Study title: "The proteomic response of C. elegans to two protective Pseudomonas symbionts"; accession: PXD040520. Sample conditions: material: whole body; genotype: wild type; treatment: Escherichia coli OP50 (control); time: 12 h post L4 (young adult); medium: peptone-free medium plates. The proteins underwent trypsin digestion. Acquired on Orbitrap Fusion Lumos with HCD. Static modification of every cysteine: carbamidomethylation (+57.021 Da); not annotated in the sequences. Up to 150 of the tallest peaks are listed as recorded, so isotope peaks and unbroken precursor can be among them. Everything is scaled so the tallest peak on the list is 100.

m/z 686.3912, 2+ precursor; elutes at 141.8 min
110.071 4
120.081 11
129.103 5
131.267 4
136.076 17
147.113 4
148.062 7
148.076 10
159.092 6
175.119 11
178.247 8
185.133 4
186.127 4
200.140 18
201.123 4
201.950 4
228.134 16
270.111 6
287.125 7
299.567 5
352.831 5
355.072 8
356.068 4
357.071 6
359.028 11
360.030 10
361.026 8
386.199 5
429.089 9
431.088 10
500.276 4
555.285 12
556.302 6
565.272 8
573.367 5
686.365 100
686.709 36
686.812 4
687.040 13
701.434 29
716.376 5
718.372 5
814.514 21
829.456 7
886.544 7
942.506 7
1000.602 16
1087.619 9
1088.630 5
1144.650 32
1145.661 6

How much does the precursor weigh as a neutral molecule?
1370.768 Da. Working: subtract the proton mass 1.00728 from the m/z, then multiply by 2.

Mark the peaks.
159.092 immonium W; 175.119 y1; 200.140 a2; 228.134 b2; 573.367 y5; 701.434 y7; 814.514 y8; 1000.602 y9; 1087.619 y10; 1088.630 y10 M+1; 1144.650 y11; 1145.661 y11 M+1

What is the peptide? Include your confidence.
NLGSWLGAITIAR (confidence 0.99)

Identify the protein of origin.
CCR4-NOT transcription complex subunit let-711 (let-711, Q20937), residues 1380 to 1392.

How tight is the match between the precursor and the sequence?
The theoretical value, m/z 686.3908, yields a relative error of +0.6 ppm.

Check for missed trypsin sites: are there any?
No site was missed.